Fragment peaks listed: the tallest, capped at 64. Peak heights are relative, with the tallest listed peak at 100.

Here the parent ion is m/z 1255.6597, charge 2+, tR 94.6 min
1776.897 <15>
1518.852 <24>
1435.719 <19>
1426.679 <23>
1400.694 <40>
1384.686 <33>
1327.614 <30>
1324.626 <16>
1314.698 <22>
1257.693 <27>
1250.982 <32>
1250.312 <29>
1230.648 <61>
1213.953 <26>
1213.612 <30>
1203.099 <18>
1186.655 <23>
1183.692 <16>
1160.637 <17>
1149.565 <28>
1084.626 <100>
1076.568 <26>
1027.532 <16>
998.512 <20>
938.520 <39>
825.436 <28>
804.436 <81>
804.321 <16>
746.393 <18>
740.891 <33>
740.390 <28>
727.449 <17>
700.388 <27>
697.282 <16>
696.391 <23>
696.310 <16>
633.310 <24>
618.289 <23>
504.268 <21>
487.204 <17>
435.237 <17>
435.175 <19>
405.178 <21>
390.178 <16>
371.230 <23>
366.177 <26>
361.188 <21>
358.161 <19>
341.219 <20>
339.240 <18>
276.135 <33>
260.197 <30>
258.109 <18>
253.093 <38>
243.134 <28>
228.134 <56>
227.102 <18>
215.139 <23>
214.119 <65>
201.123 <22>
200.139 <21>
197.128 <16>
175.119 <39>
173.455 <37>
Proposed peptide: VNFQELTC(cam)PTHVPLKIEDEIK
Confidence: possible
Other contenders: VNFQELTC(cam)PTHVPIKIEDEIK (possible)
Mass alone cannot separate the I and L versions.
Neutral mass: 2509.305 Da
Assignments (first sequence):
- b2, 214.119
- y2, 260.197
- PLK internal, 339.240
- IED internal, 358.161
- b3, 361.188
- y3-H2O, 371.230
- NFQ internal, 390.178
- FQE internal, 405.178
- PTHV internal, 435.237
- IEDE internal, 487.204
- y4, 504.268
- b5, 618.289
- y5, 633.310
- PLKIED internal, 696.391
- y6, 746.393
- y9, 1084.626
- y10, 1183.692
- b11, 1327.614
- b12, 1426.679
- y13, 1518.852

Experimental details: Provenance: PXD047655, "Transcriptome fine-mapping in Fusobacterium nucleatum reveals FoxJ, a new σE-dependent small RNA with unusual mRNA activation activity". Organism: Fusobacterium nucleatum subsp. nucleatum ATCC 23726. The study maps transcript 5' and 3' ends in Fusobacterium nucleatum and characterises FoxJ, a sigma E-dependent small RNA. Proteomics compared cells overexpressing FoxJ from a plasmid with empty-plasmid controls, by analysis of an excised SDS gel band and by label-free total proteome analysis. Sample conditions: strain: ATCC 23726; material: cells; genome: NZ_CP028109.1. The proteins had been digested by trypsin. MS instrument: Orbitrap Fusion | fragmentation: HCD.